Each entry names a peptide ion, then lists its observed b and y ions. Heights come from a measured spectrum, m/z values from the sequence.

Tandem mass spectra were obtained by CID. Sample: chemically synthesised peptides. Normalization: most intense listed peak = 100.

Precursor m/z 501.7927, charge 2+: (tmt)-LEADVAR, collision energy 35
175.119|15(y1+)  230.629|6(y4++)  246.156|1(y2+)  343.254|5(b1+)  345.224|86(y3+)
460.251|2(y4+)  472.297|12(b2+)  531.289|10(y5+)  543.334|2(b3+)  658.361|100(b4+)
660.331|7(y6+)  757.429|14(b5+)  828.466|17(b6+)

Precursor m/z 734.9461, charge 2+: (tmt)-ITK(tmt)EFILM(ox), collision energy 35
279.137|3(y2+)  343.254|10(b1+)  444.302|2(b2+)  465.805|13(b4++)  513.299|1(y6++)
539.290|35(y4+)  563.823|4(y7++)  595.881|67(b6++)  652.423|100(b7++)  668.332|3(y5+)
801.560|2(b3+)  930.602|4(b4+)  1025.590|2(y6+)  1077.671|4(b5+)  1126.638|7(y7+)
1190.755|6(b6+)  1303.839|3(b7+)

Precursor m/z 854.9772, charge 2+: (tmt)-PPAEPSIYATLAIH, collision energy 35
269.161|18(y2+)  340.198|23(y3+)  453.282|23(y4+)  495.313|9(b3+)  554.330|9(y5+)
607.824|9(y11++)  624.355|77(b4+)  625.367|50(y6+)  691.869|14(y13++)  721.408|100(b5+)
788.430|18(y7+)  808.440|18(b6+)  921.524|50(b7+)  988.546|9(y9+)  1084.588|18(b8+)
1085.599|27(y10+)  1155.625|18(b9+)  1256.672|14(b10+)  1369.756|9(b11+)  1440.794|18(b12+)
1553.878|23(b13+)

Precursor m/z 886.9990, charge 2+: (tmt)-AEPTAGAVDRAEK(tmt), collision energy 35
301.207|14(b1+)  376.276|15(y1+)  430.250|60(b2+)  505.318|5(y2+)  509.298|2(y7++)
527.303|2(b3+)  537.809|3(y8++)  573.327|3(y9++)  576.355|12(y3+)  599.325|7(b10++)
623.851|1(y10++)  628.350|9(b4+)  634.843|3(b11++)  672.378|98(y11++)  699.387|46(b5+)
732.457|100(y4+)  736.899|11(y12++)  756.409|8(b6+)  827.446|11(b7+)  847.484|13(y5+)
926.514|8(b8+)  946.552|6(y6+)  1017.589|4(y7+)  1041.541|85(b9+)  1074.610|19(y8+)
1145.648|11(y9+)  1197.642|5(b10+)  1246.695|4(y10+)  1268.680|2(b11+)  1343.748|83(y11+)
1397.722|15(b12+)  1472.791|11(y12+)

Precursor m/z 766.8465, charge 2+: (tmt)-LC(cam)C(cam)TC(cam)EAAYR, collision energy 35
338.182|11(y2+)  343.254|41(b1+)  409.219|6(y3+)  480.257|88(y4+)  503.285|31(b2+)
515.708|3(y8++)  595.723|5(y9++)  609.299|13(y5+)  663.316|26(b3+)  769.330|2(y6+)
870.377|22(y7+)  924.394|20(b5+)  1030.408|35(y8+)  1053.437|100(b6+)  1124.474|54(b7+)
1190.439|99(y9+)  1195.511|84(b8+)  1358.574|58(b9+)

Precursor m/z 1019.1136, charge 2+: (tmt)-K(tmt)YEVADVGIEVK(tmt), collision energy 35
376.276|21(y1+)  475.344|19(y2+)  582.837|10(b6++)  587.428|18(b1+)  604.387|15(y3+)
632.371|3(b7++)  660.882|5(b8++)  717.471|8(y4+)  750.491|9(b2+)  774.492|21(y5+)
781.945|13(b10++)  831.479|5(b11++)  873.561|84(y6+)  879.534|21(b3+)  978.602|18(b4+)
988.588|16(y7+)  1049.640|11(b5+)  1059.625|15(y8+)  1158.693|15(y9+)  1164.667|100(b6+)
1263.735|18(b7+)  1287.736|7(y10+)  1320.756|10(b8+)  1433.840|14(b9+)  1450.799|21(y11+)
1562.883|24(b10+)  1661.951|20(b11+)

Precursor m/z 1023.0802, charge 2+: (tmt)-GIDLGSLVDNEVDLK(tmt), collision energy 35
287.192|1(b1+)  376.276|22(y1+)  400.276|10(b2+)  489.360|93(y2+)  515.303|94(b3+)
604.387|19(y3+)  628.387|19(b4+)  680.880|3(y10++)  685.408|13(b5+)  703.455|20(y4+)
772.440|19(b6+)  832.498|8(y5+)  885.524|24(b7+)  946.541|97(y6+)  984.593|29(b8+)
1061.568|29(y7+)  1099.620|100(b9+)  1160.636|20(y8+)  1213.663|7(b10+)  1273.720|11(y9+)
1342.705|18(b11+)  1360.752|10(y10+)  1417.774|25(y11+)  1441.774|12(b12+)  1530.858|52(y12+)
1556.801|74(b13+)  1645.885|8(y13+)  1669.885|11(b14+)  1758.969|2(y14+)

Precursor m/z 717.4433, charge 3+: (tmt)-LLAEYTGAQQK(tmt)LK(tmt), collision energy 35
343.254|47(b1+)  376.276|53(y1+)  423.812|10(y3++)  456.338|37(b2+)  487.842|27(y4++)
489.360|50(y2+)  527.375|37(b3+)  551.871|23(y5++)  587.390|20(y6++)  615.900|50(y7++)
656.418|53(b4+)  666.424|60(y8++)  747.956|83(y9++)  812.477|33(y10++)  819.481|20(b5+)
831.485|37(b11++)  846.618|20(y3+)  847.996|80(y11++)  888.027|60(b12++)  904.538|100(y12++)
920.529|27(b6+)  974.676|17(y4+)  977.551|13(b7+)  1048.588|13(b8+)  1102.735|7(y5+)
1173.772|3(y6+)  1176.646|10(b9+)  1230.793|3(y7+)  1304.705|7(b10+)  1331.841|3(y8+)

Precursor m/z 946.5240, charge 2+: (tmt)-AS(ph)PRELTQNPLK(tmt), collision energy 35
301.207|6(b1+)  376.276|41(y1+)  465.285|2(y6++)  468.206|20(b2+)  489.360|13(y2+)
532.771|2(b7++)  586.413|66(y3+)  596.800|3(b8++)  653.821|7(b9++)  664.398|4(y9++)
700.456|30(y4+)  702.348|6(b10++)  712.925|86(y10++)  721.360|6(b4+)  758.890|56(b11++)
796.424|13(y11++)  828.514|16(y5+)  850.402|14(b5+)  929.562|59(y6+)  963.486|7(b6+)
1042.646|17(y7+)  1064.534|1(b7+)  1171.688|13(y8+)  1192.593|15(b8+)  1306.635|36(b9+)
1403.688|2(b10+)  1424.842|100(y10+)  1516.772|18(b11+)  1591.841|5(y11+)

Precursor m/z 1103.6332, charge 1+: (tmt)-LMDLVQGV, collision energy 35
343.254|4(b1+)  474.295|8(b2+)  589.322|80(b3+)  702.406|63(b4+)  761.386|1(y7+)
801.474|100(b5+)  929.533|92(b6+)  986.554|35(b7+)

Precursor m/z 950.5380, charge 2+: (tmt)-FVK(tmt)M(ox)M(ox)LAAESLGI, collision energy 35
377.239|4(b1+)  476.307|4(b2+)  518.282|6(y5+)  589.319|18(y6+)  620.864|8(b6++)
656.382|22(b7++)  660.356|29(y7+)  691.901|22(b8++)  756.422|65(b9++)  773.440|4(y8+)
799.938|82(b10++)  833.565|18(b3+)  856.480|67(b11++)  884.991|100(b12++)  920.476|14(y9+)
980.600|2(b4+)  1240.720|4(b6+)  1311.757|2(b7+)  1382.794|2(b8+)  1424.769|4(y11+)

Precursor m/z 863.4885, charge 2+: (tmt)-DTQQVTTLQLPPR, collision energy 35
272.172|3(y2+)  345.197|40(b1+)  369.224|68(y3+)  446.245|17(b2+)  463.277|10(y8++)
482.309|22(y4+)  574.303|33(b3+)  610.367|24(y5+)  691.394|6(y12++)  702.362|79(b4+)
723.451|21(y6+)  801.430|67(b5+)  824.499|32(y7+)  902.478|22(b6+)  925.547|87(y8+)
1003.526|24(b7+)  1024.615|52(y9+)  1116.610|27(b8+)  1152.674|49(y10+)  1244.668|68(b9+)
1280.732|32(y11+)  1357.752|100(b10+)  1381.780|73(y12+)  1454.805|3(b11+)  1551.858|10(b12+)

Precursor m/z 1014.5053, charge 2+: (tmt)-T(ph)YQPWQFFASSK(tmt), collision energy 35
376.276|17(y1+)  411.184|11(b1+)  458.260|3(y6++)  463.308|29(y2+)  522.290|1(y7++)
550.340|16(y3+)  574.248|4(b2+)  621.377|16(y4+)  663.856|3(y9++)  702.306|55(b3+)
727.885|2(y10++)  768.445|24(y5+)  799.359|1(b4+)  809.417|2(y11++)  915.514|29(y6+)
985.438|9(b5+)  1043.572|11(y7+)  1113.497|8(b6+)  1229.652|4(y8+)  1260.565|5(b7+)
1326.704|100(y9+)  1407.634|5(b8+)  1454.763|13(y10+)  1478.671|5(b9+)  1617.826|24(y11+)